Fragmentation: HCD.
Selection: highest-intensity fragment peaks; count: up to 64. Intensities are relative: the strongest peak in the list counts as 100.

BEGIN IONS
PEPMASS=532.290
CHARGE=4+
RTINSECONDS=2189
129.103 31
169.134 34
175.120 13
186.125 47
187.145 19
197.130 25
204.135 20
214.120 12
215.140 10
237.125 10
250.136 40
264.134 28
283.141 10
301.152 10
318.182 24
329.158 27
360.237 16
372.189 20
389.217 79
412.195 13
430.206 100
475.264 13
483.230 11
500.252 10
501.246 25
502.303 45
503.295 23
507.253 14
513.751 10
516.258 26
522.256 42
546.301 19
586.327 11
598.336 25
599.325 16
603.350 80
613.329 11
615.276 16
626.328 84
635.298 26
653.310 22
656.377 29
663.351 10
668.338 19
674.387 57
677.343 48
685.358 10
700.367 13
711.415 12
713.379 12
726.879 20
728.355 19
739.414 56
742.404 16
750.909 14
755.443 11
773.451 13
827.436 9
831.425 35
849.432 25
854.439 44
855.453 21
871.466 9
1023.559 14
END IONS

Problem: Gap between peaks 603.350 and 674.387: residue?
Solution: The distance between the peaks is 71.037, which fits the residue mass of alanine (A), 71.037.

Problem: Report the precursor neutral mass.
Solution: The calculation (m/z − 1.00728) × 4 returns 2125.131 Da.

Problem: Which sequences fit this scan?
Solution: RGDTPVLDKGQGEVATIANGK
Posterior probability: 0.99

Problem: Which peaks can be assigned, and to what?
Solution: 430.21 b4 | 626.33 b6 | 603.35 y6 | 389.22 y4 | 674.39 y7 | 739.41 b7 | 677.34 b13 2+ | 186.13 y2-H2O | 502.30 y5 | 854.44 b8 | 169.13 PV-CO internal | 129.10 y1-H2O | 656.38 y7-H2O | 264.13 b5 2+ | 329.16 b3 | 598.34 a6 | 197.13 PV internal | 318.18 y3 | 204.14 y2 | 372.19 y4-NH3 | 726.88 b14 2+ | 187.15 TI-CO internal | 668.34 b13-H2O 2+ | 750.91 y15 2+ | 773.45 y8 | 412.20 b4-H2O | 711.42 a7 | 755.44 y8-H2O | 586.33 y6-NH3 | 215.14 TI internal | 685.36 y14-H2O 2+ | 301.15 y3-NH3

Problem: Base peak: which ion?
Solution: m/z 430.206 = b4; the first 4 residues (RGDT), charge 1+.

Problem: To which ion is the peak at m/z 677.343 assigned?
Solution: m/z: 677.343 | Ion: b13 2+ | Description: the first 13 residues (RGDTPVLDKGQGE), charge 2+

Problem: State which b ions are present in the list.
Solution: b3, b4, b5, b6, b7, b8, b13 and b14.

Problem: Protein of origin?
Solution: C-Jun-amino-terminal kinase-interacting protein 3 (MAPK8IP3, Q9UPT6), residues 865 to 885.